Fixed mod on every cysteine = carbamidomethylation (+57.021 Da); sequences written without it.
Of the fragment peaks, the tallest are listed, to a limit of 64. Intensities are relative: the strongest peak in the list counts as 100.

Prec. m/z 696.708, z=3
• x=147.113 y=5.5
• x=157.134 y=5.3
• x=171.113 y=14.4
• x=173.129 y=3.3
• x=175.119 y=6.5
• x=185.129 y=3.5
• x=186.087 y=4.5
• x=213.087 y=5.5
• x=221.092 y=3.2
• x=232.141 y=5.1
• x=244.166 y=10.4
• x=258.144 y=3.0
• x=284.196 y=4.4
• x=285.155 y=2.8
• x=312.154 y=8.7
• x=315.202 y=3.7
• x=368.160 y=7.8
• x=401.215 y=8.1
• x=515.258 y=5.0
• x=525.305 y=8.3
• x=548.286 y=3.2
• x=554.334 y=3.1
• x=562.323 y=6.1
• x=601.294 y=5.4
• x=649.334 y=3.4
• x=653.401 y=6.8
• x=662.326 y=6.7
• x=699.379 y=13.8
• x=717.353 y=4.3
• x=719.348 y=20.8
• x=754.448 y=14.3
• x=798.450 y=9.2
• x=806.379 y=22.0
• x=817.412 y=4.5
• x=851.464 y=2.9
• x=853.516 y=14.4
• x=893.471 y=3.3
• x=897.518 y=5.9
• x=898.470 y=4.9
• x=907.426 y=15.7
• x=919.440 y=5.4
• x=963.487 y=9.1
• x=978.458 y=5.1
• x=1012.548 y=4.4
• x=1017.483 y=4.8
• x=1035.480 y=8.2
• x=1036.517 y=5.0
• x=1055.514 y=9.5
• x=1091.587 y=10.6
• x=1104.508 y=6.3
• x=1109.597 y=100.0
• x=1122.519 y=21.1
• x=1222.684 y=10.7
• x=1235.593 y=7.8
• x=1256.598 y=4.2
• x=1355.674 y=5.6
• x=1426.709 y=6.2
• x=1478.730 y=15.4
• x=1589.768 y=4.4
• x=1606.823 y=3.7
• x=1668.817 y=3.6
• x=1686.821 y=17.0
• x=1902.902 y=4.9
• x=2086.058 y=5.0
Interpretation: SLKPGGTLVISGATSGFNPER
Confidence: high
Modifications: none; Molecular formula: C91H150N26O30; Share of listed intensity explained: 32%; Organism: Streptomyces rimosus; Observed mass: 2087.102 Da; Order not shown by the fragments: S1-L8, P19-E20
Identified fragments: {"175.119": "y1", "401.215": "y3", "515.258": "y4", "662.326": "y5", "719.348": "y6", "806.379": "y7", "907.426": "y8", "978.458": "y9", "1035.480": "y10", "1122.519": "y11", "1235.593": "y12", "754.448": "b8", "853.516": "b9", "1017.483": "y10-18", "1104.508": "y11-18", "173.129": "a2", "258.144": "int. ISG", "525.305": "int. PGGTLV"}

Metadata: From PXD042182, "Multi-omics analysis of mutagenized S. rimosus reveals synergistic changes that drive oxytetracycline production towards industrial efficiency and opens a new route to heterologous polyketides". Sample source (organism): Streptomyces rimosus subsp. rimosus. Digestion of the proteins employed trypsin. The measurements were made on Q Exactive HF. These are deconvoluted peaks, so an ion of higher charge, the precursor included, can appear at its 1+ m/z.